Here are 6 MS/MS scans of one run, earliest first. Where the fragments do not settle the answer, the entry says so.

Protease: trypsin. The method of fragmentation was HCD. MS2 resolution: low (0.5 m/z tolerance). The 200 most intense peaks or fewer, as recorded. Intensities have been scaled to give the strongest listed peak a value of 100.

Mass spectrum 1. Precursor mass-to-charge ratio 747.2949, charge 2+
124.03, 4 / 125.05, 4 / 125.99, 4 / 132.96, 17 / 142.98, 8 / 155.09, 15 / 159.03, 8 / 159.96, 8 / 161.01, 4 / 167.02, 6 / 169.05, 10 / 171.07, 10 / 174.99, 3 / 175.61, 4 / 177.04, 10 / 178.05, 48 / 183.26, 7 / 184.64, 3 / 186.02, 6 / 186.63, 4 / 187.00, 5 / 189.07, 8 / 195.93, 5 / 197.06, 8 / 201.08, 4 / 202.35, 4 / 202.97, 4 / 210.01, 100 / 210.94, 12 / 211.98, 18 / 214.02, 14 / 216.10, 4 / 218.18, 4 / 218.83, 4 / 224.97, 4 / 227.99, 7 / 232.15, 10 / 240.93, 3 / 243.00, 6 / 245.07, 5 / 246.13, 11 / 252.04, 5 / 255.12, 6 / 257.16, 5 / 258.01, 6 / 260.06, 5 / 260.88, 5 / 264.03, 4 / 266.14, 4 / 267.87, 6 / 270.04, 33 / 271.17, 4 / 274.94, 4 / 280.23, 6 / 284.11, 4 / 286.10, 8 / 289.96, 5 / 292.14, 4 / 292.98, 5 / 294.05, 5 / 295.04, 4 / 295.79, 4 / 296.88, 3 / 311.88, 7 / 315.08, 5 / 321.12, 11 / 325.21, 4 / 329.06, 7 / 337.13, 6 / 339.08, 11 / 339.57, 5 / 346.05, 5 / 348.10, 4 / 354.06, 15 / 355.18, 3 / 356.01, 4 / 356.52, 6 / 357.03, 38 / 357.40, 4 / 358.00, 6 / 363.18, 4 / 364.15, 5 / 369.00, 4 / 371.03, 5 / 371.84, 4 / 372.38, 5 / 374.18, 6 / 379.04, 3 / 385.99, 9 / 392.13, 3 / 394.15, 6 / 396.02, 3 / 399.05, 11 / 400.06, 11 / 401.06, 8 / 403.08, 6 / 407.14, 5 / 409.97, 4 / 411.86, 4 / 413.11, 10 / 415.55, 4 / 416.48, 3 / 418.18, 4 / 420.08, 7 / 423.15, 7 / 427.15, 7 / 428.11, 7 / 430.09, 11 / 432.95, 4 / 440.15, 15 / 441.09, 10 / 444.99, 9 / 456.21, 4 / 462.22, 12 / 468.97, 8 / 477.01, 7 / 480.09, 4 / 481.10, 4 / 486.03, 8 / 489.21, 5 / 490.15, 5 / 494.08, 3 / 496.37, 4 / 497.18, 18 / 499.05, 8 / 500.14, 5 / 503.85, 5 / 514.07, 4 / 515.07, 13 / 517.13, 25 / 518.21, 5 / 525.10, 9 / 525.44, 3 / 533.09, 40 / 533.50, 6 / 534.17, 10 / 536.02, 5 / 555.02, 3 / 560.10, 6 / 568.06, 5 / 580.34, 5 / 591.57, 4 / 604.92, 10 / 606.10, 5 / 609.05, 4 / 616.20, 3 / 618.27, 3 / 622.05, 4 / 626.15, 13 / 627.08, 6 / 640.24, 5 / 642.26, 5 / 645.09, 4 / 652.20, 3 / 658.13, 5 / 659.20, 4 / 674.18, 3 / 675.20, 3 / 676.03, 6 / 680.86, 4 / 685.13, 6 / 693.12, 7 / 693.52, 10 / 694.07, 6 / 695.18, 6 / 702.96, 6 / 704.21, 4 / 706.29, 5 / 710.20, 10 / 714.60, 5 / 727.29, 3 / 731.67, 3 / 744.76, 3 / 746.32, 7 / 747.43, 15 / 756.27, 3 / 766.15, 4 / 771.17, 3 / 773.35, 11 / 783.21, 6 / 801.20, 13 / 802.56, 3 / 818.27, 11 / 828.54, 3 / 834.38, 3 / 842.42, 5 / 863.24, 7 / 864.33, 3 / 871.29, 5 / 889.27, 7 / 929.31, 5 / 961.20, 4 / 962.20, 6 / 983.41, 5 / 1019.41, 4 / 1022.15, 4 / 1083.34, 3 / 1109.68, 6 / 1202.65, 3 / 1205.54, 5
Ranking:
1) VGGAC[+57.0215]C[+57.0215]PVC[+57.0215]PGDSTG [90%]
Measured neutral mass: 1492.575 Da
Peptide ends: one end was not made by the enzyme
Order not fixed by the main ion series: V1-G3, A4-C5, P7-V8, P10-G11, T14-G15
Peak annotations: 177.04 = y2+; 186.02 = a3+; 214.02 = b3+; 264.03 = y3+; 379.04 = y4+; 444.99 = b5+; 515.07 = y6-H2O+; 533.09 = y6+; 604.92 = b6+; 606.10 = b6+ 13C; 693.12 = y7+; 801.20 = b8+; 889.27 = y9+; 961.20 = b9+

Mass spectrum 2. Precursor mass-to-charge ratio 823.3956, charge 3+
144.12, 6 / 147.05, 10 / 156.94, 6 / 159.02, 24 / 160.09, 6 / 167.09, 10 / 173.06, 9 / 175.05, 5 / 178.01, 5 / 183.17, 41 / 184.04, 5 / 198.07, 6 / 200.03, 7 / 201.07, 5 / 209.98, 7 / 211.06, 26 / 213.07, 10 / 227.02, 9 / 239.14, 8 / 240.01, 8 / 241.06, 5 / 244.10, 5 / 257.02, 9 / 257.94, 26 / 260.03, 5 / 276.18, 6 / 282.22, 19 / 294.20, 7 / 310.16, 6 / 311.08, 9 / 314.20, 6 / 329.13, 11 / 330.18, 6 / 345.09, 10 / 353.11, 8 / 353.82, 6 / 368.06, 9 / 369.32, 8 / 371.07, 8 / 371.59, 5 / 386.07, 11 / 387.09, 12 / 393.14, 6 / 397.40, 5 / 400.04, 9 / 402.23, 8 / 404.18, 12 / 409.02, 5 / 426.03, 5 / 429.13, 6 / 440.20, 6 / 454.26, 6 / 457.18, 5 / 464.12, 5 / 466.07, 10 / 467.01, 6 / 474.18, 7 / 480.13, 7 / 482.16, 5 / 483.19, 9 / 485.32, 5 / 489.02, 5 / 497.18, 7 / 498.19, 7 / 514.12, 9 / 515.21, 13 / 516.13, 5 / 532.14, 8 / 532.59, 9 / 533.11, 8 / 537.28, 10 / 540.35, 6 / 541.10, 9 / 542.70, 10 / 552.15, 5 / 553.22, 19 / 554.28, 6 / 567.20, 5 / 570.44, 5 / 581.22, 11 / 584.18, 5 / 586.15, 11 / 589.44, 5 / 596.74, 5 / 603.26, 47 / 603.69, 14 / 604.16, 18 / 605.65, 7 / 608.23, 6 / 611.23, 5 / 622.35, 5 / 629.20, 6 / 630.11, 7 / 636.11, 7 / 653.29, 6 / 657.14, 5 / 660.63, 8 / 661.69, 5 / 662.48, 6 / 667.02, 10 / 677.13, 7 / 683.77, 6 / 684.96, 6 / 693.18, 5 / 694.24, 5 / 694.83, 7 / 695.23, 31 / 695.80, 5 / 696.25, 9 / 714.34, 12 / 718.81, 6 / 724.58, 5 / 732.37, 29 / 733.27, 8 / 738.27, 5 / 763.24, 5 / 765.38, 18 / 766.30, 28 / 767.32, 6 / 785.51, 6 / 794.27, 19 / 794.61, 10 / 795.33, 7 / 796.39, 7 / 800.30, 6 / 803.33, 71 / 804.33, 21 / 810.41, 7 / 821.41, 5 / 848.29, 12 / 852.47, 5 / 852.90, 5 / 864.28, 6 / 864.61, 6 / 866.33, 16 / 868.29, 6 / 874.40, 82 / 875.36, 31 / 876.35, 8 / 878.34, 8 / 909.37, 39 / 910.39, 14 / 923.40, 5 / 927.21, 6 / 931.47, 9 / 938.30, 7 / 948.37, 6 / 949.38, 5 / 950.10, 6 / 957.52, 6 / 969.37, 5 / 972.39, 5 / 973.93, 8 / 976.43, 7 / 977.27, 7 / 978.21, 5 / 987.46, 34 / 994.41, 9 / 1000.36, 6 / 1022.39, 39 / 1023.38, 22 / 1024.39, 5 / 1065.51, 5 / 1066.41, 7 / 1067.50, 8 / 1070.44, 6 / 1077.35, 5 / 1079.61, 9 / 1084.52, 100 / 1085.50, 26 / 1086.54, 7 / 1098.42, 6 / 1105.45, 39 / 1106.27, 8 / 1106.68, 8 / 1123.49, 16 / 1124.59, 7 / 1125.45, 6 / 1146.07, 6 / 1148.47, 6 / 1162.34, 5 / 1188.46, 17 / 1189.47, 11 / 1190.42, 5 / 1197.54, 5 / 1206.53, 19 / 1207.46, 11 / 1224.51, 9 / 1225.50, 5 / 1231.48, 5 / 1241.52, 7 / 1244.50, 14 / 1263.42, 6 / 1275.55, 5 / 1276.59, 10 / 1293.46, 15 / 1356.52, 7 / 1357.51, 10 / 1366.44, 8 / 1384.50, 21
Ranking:
1) SAVAGDH[+57.0215]VDLTTC[+57.0215]PLAAEAQQEK [65%]
2) SAVAGD[+57.0215]HVDLTTC[+57.0215]PLAAEAQQEK [10%]
Measured neutral mass: 2467.165 Da
Peak annotations, taking the likeliest candidate: 147.05 = y1+; 159.02 = b2+; 276.18 = y2+; 311.08 = b4-H2O+; 329.13 = b4+; 386.07 = b5+ or y3-H2O+; 387.09 = y3-NH3+; 402.23 = y7++; 404.18 = y3+; 483.19 = b6-H2O+; 515.21 = y4-NH3+; 516.13 = y4-NH3+ 13C; 532.14 = y4+; 542.70 = y10++; 553.22 = b11-H2O++; 603.26 = y5+; 603.69 = b12-H2O++; 695.23 = b7+; 732.37 = y6+; 733.27 = y6+ 13C; 766.30 = a8+; 794.27 = b8+; 794.61 = y22+++; 803.33 = y7+; 804.33 = y7+ 13C; 874.40 = y8+; 875.36 = y8+ 13C; 909.37 = b9+; 910.39 = b9+ 13C; 987.46 = y9+; 994.41 = a10+; 1022.39 = b10+; 1023.38 = b10+ 13C; 1084.52 = y10+; 1085.50 = y10+ 13C; 1123.49 = b11+; 1124.59 = b11+ 13C; 1206.53 = b12-H2O+; 1207.46 = b12-H2O+ 13C; 1224.51 = b12+; 1225.50 = b12+ 13C; 1244.50 = y11+; 1384.50 = b13+

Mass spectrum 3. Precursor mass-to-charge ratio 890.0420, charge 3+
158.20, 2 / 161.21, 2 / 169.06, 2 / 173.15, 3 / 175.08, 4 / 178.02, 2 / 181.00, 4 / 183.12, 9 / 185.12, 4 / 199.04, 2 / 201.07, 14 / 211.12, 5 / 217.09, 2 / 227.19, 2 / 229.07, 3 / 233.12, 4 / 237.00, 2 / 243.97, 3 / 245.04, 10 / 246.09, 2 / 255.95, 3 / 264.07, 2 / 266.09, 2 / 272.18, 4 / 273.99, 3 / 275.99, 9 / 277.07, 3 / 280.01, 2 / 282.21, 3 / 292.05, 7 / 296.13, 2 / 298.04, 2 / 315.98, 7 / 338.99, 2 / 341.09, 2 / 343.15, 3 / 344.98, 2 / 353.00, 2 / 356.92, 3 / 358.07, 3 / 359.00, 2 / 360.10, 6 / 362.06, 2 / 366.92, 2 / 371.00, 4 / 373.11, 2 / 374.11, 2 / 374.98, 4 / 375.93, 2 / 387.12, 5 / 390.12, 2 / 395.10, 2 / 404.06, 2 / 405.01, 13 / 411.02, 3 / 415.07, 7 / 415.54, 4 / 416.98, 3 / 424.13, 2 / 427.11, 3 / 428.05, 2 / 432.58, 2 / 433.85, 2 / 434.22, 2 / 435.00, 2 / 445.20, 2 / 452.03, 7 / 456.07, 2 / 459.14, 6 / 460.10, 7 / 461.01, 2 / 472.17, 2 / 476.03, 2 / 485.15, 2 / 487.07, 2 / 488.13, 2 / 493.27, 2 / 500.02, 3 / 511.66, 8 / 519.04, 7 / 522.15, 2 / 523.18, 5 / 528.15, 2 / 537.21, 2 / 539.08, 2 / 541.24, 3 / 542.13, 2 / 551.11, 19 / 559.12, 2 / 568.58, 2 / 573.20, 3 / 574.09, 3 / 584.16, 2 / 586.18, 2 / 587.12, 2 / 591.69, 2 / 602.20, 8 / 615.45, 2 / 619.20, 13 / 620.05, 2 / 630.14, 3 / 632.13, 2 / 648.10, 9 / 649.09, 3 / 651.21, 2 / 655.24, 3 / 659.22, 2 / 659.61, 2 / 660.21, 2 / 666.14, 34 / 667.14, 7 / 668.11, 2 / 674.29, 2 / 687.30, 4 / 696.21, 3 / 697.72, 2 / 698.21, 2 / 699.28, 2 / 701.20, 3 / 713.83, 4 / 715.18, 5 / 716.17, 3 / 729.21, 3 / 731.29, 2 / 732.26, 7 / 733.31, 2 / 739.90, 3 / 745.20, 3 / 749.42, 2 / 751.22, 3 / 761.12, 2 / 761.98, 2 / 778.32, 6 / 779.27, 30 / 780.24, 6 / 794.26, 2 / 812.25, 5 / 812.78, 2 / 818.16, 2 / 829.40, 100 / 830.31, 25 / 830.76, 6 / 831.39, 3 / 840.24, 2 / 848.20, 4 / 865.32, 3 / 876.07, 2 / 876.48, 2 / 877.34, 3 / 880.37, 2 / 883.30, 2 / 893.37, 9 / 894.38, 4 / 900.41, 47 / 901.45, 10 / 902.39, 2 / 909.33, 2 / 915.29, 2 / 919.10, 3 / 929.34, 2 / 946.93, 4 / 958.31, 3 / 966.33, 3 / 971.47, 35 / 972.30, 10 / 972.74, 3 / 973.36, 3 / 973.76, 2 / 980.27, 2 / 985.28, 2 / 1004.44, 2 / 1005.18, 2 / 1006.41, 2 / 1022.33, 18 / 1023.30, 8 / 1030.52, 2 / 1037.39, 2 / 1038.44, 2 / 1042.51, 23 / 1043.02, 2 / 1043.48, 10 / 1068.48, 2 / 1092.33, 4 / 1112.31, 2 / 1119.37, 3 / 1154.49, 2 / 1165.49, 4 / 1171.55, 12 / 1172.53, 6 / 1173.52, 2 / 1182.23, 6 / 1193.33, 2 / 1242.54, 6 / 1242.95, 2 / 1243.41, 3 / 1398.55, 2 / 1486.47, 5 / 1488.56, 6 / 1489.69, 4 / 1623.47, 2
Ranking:
1) [+57.0215]-M[+15.9949]SC[+57.0215]VDINEC[+57.0215]DEAEAAAPLC[+57.0215]VNAR [75%]
Measured neutral mass: 2667.104 Da
Peak annotations: 175.08 = y1+; 264.07 = a2+; 275.99 = b4++; 292.05 = b2+; 343.15 = y3-NH3+; 360.10 = y3+; 452.03 = b3+; 459.14 = y4+; 511.66 = b8++; 551.11 = b4+; 602.20 = y5-NH3+; 619.20 = y5+; 620.05 = y5+ 13C; 648.10 = b5-H2O+; 649.09 = b5-H2O+ 13C; 666.14 = b5+; 667.14 = b5+ 13C; 732.26 = y6+; 733.31 = y6+ 13C; 779.27 = b6+; 780.24 = b6+ 13C; 829.40 = y7+; 830.31 = y7+ 13C; 893.37 = b7+; 894.38 = b7+ 13C; 900.41 = y8+; 901.45 = y8+ 13C; 971.47 = y9+; 972.30 = y9+ 13C; 1022.33 = b8+; 1023.30 = b8+ 13C; 1042.51 = y10+; 1171.55 = y11+; 1172.53 = y11+ 13C; 1242.54 = y12+

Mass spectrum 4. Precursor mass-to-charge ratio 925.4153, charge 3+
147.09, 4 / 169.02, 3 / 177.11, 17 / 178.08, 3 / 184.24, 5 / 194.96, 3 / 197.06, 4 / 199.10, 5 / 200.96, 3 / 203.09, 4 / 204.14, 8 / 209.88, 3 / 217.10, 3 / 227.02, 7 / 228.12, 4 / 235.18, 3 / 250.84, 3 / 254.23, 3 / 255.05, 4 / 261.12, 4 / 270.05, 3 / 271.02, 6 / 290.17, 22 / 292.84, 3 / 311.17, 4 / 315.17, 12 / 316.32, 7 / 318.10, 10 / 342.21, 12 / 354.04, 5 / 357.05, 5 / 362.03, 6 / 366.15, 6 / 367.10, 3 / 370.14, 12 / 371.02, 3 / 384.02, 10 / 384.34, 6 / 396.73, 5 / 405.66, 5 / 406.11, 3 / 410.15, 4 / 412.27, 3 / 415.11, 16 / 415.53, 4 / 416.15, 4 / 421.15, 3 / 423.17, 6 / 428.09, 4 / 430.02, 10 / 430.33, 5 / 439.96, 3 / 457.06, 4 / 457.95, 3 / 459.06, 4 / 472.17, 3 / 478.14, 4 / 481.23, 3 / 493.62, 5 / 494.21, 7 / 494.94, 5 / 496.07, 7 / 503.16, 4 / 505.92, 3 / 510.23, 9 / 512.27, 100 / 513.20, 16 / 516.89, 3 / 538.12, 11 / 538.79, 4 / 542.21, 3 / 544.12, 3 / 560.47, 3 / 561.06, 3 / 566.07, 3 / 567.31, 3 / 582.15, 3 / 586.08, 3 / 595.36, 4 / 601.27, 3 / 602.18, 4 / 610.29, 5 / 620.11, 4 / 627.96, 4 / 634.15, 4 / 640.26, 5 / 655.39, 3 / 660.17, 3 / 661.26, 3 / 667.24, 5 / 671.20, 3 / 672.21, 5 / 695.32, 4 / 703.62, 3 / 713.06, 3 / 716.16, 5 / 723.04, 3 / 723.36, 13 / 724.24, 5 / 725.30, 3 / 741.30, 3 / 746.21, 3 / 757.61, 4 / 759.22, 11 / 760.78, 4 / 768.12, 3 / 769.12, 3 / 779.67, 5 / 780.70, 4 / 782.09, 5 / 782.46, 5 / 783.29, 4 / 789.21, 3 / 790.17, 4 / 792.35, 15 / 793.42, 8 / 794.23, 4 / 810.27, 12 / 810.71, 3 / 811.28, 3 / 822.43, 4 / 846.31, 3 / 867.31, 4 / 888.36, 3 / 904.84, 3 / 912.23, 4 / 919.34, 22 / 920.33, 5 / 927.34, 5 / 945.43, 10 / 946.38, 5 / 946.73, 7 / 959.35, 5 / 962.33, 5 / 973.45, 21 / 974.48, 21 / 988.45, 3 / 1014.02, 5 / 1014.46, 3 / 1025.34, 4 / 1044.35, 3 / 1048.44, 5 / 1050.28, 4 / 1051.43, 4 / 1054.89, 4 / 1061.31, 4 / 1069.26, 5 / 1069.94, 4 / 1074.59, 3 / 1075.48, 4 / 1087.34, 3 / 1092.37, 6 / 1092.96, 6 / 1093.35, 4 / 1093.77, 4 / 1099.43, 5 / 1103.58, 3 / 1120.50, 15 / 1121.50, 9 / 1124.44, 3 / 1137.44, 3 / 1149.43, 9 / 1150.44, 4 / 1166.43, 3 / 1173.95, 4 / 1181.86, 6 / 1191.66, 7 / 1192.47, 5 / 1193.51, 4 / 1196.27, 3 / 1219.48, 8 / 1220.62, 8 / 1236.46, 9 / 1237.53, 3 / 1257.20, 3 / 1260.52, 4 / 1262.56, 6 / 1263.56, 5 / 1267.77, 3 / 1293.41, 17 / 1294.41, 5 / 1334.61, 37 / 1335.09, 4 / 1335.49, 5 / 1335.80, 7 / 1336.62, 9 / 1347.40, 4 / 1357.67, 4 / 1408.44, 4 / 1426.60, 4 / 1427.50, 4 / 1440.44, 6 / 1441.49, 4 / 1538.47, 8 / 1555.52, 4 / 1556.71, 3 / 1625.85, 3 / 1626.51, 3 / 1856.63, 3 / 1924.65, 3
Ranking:
1) [+57.0215]-GRVPAGQSYFVDFGSTEC[+57.0215]SC[+57.0215]PPGGGK [55%]
Measured neutral mass: 2773.224 Da
Peak annotations: 147.09 = y1+; 204.14 = y2+; 261.12 = y3+; 271.02 = b2+; 318.10 = y4+; 342.21 = a3+; 370.14 = b3+; 371.02 = b3+ 13C; 415.11 = y5+; 510.23 = a5+; 512.27 = y6+; 513.20 = y6+ 13C; 538.12 = b5+; 595.36 = b6+; 672.21 = y7+; 723.36 = b7+; 724.24 = b7+ 13C; 759.22 = y8+; 792.35 = b8-H2O+; 793.42 = b8-H2O+ 13C; 810.27 = b8+; 919.34 = y9+; 920.33 = y9+ 13C; 945.43 = a9+; 973.45 = b9+; 1048.44 = y10+; 1120.50 = b10+; 1121.50 = b10+ 13C; 1149.43 = y11+; 1150.44 = y11+ 13C; 1219.48 = b11+; 1220.62 = b11+ 13C; 1236.46 = y12+; 1237.53 = y12+ 13C; 1293.41 = y13+; 1294.41 = y13+ 13C; 1334.61 = b12+; 1440.44 = y14+; 1441.49 = y14+ 13C; 1555.52 = y15+; 1556.71 = y15+ 13C

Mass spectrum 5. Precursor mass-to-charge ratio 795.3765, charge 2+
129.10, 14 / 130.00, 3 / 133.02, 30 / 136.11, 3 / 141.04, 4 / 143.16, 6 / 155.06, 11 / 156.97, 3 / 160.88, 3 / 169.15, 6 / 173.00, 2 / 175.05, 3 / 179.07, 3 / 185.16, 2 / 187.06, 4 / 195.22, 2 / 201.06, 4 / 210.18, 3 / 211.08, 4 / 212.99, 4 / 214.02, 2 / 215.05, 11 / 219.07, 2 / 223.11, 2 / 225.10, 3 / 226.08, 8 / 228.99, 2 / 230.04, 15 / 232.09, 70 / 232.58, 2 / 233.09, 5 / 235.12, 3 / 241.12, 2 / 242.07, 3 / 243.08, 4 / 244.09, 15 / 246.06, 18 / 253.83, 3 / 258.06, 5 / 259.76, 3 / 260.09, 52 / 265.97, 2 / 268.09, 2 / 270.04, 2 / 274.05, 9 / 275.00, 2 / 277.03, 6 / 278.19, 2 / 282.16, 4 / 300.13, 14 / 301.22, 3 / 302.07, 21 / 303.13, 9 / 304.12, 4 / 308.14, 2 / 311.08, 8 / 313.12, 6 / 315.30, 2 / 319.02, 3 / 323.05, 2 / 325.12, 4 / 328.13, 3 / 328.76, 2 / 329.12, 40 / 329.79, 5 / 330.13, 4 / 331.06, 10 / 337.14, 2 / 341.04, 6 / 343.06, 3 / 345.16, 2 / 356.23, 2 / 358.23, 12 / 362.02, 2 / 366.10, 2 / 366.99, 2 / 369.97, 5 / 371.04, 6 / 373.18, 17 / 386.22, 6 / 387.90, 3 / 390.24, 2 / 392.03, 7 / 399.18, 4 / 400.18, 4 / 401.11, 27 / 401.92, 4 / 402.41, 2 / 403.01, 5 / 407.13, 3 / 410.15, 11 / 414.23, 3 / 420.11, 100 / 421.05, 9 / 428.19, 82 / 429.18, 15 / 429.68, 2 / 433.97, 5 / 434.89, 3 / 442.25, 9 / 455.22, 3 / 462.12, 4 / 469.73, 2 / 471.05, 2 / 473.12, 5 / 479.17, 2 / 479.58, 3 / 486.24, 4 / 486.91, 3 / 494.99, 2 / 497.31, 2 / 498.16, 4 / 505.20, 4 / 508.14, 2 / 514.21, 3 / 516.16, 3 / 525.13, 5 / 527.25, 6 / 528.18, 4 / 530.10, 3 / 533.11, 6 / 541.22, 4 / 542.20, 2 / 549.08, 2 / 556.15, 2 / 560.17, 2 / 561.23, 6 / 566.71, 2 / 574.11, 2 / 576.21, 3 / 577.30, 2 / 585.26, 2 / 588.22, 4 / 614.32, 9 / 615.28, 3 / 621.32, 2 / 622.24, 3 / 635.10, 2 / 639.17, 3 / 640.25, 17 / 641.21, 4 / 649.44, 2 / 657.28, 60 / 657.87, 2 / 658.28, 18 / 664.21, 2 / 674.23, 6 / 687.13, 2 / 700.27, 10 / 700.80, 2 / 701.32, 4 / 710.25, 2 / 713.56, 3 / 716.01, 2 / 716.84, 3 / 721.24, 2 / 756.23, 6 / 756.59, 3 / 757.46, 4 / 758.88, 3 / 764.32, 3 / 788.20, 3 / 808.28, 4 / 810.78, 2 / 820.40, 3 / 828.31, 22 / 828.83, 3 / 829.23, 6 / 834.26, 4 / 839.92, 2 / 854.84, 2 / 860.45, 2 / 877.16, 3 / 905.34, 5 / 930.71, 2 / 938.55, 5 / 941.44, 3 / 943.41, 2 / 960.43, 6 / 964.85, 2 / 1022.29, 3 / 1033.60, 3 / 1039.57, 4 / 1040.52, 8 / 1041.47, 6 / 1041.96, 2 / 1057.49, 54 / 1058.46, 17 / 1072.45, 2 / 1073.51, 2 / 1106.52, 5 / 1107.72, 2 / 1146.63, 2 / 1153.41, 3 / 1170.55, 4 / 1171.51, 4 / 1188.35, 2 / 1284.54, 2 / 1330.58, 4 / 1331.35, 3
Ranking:
1) C[+57.0215]VC[+57.0215]LPGFVPSDKPN [99%]
Measured neutral mass: 1588.738 Da
Peptide ends: one end was not made by the enzyme
Order not fixed by the main ion series: C1-V2, G6-F7, P13-N14
Peak annotations: 133.02 = y1+ or a1+; 230.04 = y2+; 232.09 = a2+; 242.07 = b2-H2O+; 260.09 = b2+; 358.23 = y3+; 420.11 = b3+; 421.05 = b3+ 13C; 455.22 = y4-H2O+; 473.12 = y4+; 505.20 = a4+; 533.11 = b4+; 560.17 = y5+; 640.25 = y6-NH3+; 641.21 = y6-NH3+ 13C; 657.28 = y6+; 834.26 = b7+; 960.43 = y9+; 1040.52 = y10-NH3+; 1041.47 = y10-NH3+ 13C; 1057.49 = y10+; 1058.46 = y10+ 13C; 1170.55 = y11+; 1330.58 = y12+

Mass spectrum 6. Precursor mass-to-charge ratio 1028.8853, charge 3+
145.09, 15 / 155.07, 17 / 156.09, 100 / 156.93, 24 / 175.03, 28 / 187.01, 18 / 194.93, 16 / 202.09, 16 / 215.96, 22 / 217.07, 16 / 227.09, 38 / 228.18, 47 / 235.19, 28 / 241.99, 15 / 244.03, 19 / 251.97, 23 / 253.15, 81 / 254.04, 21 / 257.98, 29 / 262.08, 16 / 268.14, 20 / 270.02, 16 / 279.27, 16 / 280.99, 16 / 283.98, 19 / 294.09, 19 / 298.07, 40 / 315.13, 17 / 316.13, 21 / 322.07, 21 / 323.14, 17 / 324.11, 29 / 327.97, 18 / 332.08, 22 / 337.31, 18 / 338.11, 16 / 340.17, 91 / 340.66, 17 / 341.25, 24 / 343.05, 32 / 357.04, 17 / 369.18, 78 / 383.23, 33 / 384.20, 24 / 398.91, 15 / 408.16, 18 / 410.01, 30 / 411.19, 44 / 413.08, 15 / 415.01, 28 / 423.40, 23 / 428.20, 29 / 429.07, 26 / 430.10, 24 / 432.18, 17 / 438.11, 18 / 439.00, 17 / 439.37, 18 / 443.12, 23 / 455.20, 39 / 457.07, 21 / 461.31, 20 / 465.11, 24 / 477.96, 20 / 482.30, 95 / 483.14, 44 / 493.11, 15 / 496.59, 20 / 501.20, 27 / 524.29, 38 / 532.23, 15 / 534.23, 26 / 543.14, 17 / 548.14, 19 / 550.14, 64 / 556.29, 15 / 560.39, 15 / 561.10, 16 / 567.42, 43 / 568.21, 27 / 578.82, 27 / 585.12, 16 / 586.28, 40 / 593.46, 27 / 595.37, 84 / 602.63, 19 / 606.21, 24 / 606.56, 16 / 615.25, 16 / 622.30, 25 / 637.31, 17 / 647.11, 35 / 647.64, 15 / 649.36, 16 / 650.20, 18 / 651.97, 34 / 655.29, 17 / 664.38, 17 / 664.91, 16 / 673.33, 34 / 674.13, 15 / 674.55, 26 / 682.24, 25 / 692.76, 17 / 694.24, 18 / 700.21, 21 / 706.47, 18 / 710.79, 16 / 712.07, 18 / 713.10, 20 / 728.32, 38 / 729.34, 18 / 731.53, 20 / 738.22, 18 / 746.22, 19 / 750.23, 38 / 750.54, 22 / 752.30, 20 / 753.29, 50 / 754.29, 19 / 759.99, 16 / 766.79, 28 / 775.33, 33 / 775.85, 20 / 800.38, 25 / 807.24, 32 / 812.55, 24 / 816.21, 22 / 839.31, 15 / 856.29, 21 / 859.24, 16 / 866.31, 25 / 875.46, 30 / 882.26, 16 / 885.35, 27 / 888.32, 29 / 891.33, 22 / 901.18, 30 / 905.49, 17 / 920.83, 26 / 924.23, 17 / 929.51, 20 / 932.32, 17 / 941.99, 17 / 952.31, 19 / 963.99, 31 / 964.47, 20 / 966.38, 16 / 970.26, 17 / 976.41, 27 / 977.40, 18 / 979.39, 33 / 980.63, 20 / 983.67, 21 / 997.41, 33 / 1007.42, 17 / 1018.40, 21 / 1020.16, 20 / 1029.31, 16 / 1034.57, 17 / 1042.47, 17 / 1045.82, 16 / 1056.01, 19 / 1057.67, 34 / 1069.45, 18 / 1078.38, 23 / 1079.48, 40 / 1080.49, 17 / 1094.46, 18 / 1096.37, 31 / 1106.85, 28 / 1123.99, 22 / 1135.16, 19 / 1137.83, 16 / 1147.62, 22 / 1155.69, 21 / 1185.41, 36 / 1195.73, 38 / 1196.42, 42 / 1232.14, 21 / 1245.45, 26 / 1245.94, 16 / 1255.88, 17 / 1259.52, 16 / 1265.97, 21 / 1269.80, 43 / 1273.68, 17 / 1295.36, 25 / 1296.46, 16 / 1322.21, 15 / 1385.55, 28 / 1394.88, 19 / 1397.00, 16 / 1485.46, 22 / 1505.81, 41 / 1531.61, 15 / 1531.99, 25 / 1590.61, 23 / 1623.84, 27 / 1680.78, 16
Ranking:
1) LLILAAPPVGNIGDC[+57.0215]SVVSTIQLADQVSPH [90%]
Measured neutral mass: 3083.634 Da
Peptide ends: one end was not made by the enzyme
Order not fixed by the main ion series: I3-A5, P7-Q22, D25-V27
Peak annotations: 156.09 = y1+; 227.09 = b2+; 253.15 = y2+; 340.17 = y3+; 524.29 = b5+; 567.42 = y5+ or a6+; 595.37 = b6+; 682.24 = y6+; 753.29 = y7+; 754.29 = y7+ 13C; 866.31 = y8+; 976.41 = y9-H2O+; 1155.69 = b12-NH3+